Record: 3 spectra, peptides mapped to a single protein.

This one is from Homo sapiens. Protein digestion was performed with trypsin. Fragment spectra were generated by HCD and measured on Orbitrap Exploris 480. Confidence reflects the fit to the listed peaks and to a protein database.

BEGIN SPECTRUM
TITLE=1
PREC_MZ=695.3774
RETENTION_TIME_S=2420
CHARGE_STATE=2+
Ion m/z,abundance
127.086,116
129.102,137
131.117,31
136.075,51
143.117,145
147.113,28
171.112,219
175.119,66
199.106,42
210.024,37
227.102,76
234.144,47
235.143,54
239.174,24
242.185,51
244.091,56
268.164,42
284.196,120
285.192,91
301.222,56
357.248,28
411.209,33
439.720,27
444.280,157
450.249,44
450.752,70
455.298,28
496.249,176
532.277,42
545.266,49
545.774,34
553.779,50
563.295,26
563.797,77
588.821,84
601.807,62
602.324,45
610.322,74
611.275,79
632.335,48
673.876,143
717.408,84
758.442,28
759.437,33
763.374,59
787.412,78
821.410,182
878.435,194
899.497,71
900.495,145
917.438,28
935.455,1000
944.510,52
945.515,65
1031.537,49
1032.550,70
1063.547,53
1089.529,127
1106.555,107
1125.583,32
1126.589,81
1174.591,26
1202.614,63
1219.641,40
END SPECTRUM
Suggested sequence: AVLK(carb)GGPLDGTYR
Reliability: 0.90
Peak labels: 136.075 is Y immonium | 143.117 is a2 | 171.112 is b2 | 175.119 is y1 | 268.164 is GPL internal | 284.196 is b3 | 285.192 is LK(carb) internal | 411.209 is y7 2+ | 439.720 is y8 2+ | 455.298 is b4 | 496.249 is y4 | 545.266 is y10-NH3 2+ | 553.779 is y10 2+ | 601.807 is y11-NH3 2+ | 610.322 is y11 2+ | 611.275 is y5 | 821.410 is y7 | 878.435 is y8 | 917.438 is y9-H2O | 935.455 is y9 | 1089.529 is y10-NH3 | 1106.555 is y10 | 1202.614 is y11-NH3 | 1219.641 is y11

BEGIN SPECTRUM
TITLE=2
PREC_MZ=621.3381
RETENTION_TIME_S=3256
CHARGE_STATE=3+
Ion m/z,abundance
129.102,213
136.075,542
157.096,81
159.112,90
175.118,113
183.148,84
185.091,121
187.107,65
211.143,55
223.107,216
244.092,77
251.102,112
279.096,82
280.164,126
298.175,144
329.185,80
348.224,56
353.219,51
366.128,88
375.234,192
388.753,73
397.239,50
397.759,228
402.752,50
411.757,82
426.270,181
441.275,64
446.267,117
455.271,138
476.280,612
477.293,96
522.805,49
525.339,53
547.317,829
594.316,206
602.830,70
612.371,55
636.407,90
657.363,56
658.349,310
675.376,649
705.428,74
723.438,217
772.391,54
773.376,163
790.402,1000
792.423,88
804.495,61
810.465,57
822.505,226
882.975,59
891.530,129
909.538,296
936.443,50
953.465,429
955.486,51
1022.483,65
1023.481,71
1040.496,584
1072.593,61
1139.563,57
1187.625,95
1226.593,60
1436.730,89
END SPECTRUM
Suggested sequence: PSLKPLSVSYDQATSLR
Reliability: 0.99
Peak labels: 136.075 is Y immonium | 157.096 is a2 | 159.112 is SV-CO internal | 175.118 is y1 | 183.148 is PL-CO internal | 185.091 is b2 | 187.107 is SV internal | 211.143 is PL internal | 223.107 is SY-CO internal | 244.092 is DQ internal | 251.102 is SY internal | 279.096 is YD internal | 280.164 is b3-H2O | 298.175 is b3 | 329.185 is y6-H2O 2+ | 353.219 is b7-H2O 2+ | 366.128 is SYD internal | 375.234 is y3 | 402.752 is b8-H2O 2+ | 411.757 is b8 2+ | 426.270 is b4 | 446.267 is b9-H2O 2+ | 455.271 is b9 2+ | 476.280 is y4 | 547.317 is y5 | 594.316 is b11 2+ | 636.407 is b6 | 657.363 is y6-H2O | 658.349 is b12 2+ | 675.376 is y6 | 705.428 is b7-H2O | 723.438 is b7 | 772.391 is y7-H2O | 773.376 is y7-NH3 | 790.402 is y7 | 804.495 is b8-H2O | 822.505 is b8 | 882.975 is y16 2+ | 891.530 is b9-H2O | 909.538 is b9 | 936.443 is y8-NH3 | 953.465 is y8 | 1022.483 is y9-H2O | 1023.481 is y9-H2O isotope | 1040.496 is y9 | 1072.593 is b10 | 1139.563 is y10 | 1187.625 is b11 | 1226.593 is y11 | 1436.730 is y13

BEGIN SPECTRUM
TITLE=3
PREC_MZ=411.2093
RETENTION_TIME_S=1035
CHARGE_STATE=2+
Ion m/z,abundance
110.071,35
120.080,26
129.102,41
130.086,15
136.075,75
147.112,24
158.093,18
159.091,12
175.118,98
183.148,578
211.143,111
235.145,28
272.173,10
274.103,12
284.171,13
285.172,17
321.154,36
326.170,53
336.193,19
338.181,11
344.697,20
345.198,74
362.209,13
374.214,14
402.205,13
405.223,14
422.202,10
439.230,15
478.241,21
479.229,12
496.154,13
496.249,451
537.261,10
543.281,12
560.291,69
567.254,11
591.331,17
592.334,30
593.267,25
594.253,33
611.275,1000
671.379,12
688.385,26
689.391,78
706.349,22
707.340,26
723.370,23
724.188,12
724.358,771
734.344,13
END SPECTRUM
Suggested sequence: PLDGTYR
Reliability: 0.99
Peak labels: 136.075 is Y immonium | 158.093 is y1-NH3 | 175.118 is y1 | 183.148 is a2 | 211.143 is b2 | 274.103 is DGT internal | 321.154 is y2-NH3 | 326.170 is b3 | 338.181 is y2 | 402.205 is prec-H2O 2+ | 422.202 is y3-NH3 | 439.230 is y3 | 478.241 is y4-H2O | 496.249 is y4 | 593.267 is y5-H2O | 594.253 is y5-NH3 | 611.275 is y5 | 706.349 is y6-H2O | 724.358 is y6

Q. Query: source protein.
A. Carbonic anhydrase 2 (CA2, P00918).

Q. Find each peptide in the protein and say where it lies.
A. PSLKPLSVSYDQATSLR (42-58), AVLKGGPLDGTYR (77-89), PLDGTYR (83-89).

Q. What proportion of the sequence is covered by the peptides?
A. Coverage = 30/260 residues = 12%.